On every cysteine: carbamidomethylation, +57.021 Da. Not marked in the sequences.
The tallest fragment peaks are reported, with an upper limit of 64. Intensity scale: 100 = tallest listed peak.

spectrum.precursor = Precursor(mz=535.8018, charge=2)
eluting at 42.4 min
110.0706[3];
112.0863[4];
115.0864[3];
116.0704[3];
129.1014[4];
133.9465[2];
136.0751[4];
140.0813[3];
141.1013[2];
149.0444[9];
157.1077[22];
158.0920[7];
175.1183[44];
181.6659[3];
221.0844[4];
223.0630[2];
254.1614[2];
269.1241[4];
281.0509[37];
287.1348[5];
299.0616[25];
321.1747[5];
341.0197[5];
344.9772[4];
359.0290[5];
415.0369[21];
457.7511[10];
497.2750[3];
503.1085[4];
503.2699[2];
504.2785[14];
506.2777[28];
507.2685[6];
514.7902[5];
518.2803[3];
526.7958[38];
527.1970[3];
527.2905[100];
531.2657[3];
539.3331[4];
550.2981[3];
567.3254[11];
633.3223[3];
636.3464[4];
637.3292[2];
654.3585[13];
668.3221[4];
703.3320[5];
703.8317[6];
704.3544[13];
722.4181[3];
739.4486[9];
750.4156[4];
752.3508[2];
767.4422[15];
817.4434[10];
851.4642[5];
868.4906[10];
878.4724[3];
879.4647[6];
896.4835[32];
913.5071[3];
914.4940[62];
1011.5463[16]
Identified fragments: 175.1183 is y1, 504.2785 is y4, 633.3223 is y5, 704.3544 is y6, 817.4434 is y7, 914.4940 is y8, 457.7511 is y8++, 254.1614 is b2, 567.3254 is b5, 654.3585 is b6, 767.4422 is b7, 896.4835 is b8, 157.1077 is y1-H2O, 158.0920 is y1-NH3, 287.1348 is y2-NH3, 550.2981 is b5-NH3, 636.3464 is b6-H2O, 637.3292 is b6-NH3, 750.4156 is b7-NH3, 878.4724 is b8-H2O, 879.4647 is b8-NH3, 539.3331 is a5, 739.4486 is a7, 868.4906 is a8, 526.7958 is precursor-H2O++, 527.2905 is precursor-NH3++, 112.0863 is immonium R-NH3
Possible sequences:
1) RPLAESLER - high, 99%
Modified residues: none
Calculated monoisotopic mass: 1069.5880 Da
Share of listed intensity explained: 64%
Cleavages seen: 8 of 8
Protein's organism: Mycobacterium tuberculosis
Order taken from the database: none

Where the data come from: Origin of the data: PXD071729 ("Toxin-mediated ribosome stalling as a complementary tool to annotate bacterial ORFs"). Sample from Mycobacterium tuberculosis H37Rv. Protease: trypsin. Note that the instrument was Orbitrap Eclipse.